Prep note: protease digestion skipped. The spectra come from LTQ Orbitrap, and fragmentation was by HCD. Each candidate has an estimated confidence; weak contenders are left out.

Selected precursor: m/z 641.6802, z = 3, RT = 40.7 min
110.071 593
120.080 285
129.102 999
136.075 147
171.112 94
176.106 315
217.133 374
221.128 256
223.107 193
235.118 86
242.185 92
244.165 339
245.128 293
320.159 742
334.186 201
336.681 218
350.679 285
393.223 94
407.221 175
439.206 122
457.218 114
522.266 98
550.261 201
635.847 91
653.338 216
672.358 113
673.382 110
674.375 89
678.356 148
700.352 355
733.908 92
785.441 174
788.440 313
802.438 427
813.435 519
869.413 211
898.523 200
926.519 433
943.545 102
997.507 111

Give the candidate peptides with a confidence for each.
- GSHRYVILKSEPVHPFG	99%

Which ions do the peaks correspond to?
H immonium: 110.07
F immonium: 120.08
Y immonium: 136.08
int. PF-CO: 217.13
y2: 223.11
int. HP: 235.12
int. LK: 242.19
int. PF: 245.13
y3: 320.16
int. PVH: 334.19
b6++: 350.68
b7++: 407.22
y4-H2O: 439.21
y4: 457.22
b11++: 635.85
y6: 653.34
a6: 672.36
b6: 700.35
b13++: 733.91
a7: 785.44
b14++: 802.44
b7: 813.44
y8: 869.41
a8: 898.52
b8: 926.52
y9: 997.51